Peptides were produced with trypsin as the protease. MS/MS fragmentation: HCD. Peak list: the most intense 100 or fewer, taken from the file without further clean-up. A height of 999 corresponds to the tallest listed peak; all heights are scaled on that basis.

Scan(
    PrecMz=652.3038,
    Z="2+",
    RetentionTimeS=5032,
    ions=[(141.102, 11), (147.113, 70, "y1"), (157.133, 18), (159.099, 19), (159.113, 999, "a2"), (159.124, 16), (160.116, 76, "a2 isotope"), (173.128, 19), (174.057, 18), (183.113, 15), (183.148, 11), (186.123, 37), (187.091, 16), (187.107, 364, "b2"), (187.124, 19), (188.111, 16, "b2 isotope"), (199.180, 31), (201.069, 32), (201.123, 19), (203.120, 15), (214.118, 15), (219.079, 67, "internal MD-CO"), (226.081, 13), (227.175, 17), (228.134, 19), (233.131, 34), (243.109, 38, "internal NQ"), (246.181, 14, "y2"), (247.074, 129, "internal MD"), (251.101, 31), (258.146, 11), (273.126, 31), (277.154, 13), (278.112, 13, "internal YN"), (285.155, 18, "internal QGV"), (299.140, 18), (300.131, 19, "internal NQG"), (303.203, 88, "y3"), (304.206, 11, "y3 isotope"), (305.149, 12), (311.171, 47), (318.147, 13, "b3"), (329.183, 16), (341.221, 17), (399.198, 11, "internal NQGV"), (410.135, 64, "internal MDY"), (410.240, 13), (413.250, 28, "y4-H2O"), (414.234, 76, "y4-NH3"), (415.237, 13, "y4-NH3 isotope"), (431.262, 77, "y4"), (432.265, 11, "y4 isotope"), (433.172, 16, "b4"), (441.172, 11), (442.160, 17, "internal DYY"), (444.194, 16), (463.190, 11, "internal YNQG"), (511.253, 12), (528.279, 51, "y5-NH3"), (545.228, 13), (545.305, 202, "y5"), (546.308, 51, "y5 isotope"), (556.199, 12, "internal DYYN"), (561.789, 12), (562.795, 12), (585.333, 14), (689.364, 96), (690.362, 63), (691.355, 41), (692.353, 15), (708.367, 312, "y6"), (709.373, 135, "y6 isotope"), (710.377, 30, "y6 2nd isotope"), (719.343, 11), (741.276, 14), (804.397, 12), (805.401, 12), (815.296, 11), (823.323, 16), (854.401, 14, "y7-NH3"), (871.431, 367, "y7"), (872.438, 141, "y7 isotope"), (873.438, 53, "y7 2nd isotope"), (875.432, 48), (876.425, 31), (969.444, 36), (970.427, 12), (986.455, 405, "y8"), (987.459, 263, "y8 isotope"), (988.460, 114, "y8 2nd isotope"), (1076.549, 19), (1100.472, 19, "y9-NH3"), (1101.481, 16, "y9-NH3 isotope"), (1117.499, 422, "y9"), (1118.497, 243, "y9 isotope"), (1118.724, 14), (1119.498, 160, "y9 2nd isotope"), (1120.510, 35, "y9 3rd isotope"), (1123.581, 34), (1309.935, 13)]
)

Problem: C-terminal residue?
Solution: K = lysine.

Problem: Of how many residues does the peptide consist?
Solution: The peptide is 11 residues long.

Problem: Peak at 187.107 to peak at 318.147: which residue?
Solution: The spacing of 131.040 matches methionine (M), whose residue mass is 131.040.

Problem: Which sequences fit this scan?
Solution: SVMDYYNQGVK
Match confidence: 0.99

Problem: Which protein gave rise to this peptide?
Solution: PA14 domain-containing protein (Bd3184, Q6MIH4, Bdellovibrio bacteriovorus), residues 96 to 106.

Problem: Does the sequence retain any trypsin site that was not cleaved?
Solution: The peptide contains none.